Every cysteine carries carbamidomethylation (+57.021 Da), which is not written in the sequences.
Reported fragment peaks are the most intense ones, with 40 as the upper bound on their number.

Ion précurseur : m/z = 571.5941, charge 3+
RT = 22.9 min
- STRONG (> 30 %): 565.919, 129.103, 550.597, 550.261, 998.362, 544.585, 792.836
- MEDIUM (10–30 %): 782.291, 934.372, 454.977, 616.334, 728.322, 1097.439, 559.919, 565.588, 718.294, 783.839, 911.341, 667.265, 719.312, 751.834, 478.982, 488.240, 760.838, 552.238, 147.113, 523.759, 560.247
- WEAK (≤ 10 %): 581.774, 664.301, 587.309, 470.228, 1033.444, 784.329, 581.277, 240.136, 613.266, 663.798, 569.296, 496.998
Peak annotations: y1 +K (147.113), y4 +EM[+15.9949]E (552.238), y5 +D (667.265), y6 +D (782.291), y7 +E (911.341), y8 +S (998.362), y9 +V (1097.439), y10²⁺ +K (613.266), y11²⁺ +T (663.798), y12²⁺ +E (728.322), y13²⁺ +E (792.836), b4 (488.240), b5 +K (616.334), b9²⁺ (523.759), b10²⁺ +D (581.277), b12²⁺ +EM[+15.9949] (719.312), b13²⁺ +E (783.839), y1-H2O (129.103), y6-CH4SO (718.294), y8-CH4SO (934.372), y9-CH4SO (1033.444), y13-CH4SO²⁺ (760.838), y13-NH3²⁺ (784.329), b2-H2O (240.136), b4-H2O (470.228), prec-CH4SO³⁺ (550.261), prec-H2O³⁺ (565.588), prec-NH3³⁺ (565.919), prec-CH4SO³⁺ iso1 (550.597)
Proposed peptide: KEETKVSEDDEM[+15.9949]EK
Est. probability: 99%
Chemical formula: C68H113N17O32S | Precursor error: +8.5 ppm | Explained intensity: 81% | Bonds covered: 12 of 13 | Order not shown by the fragments: E11-M12

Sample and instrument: Species of origin: Homo sapiens. For these spectra the fragmentation method was HCD.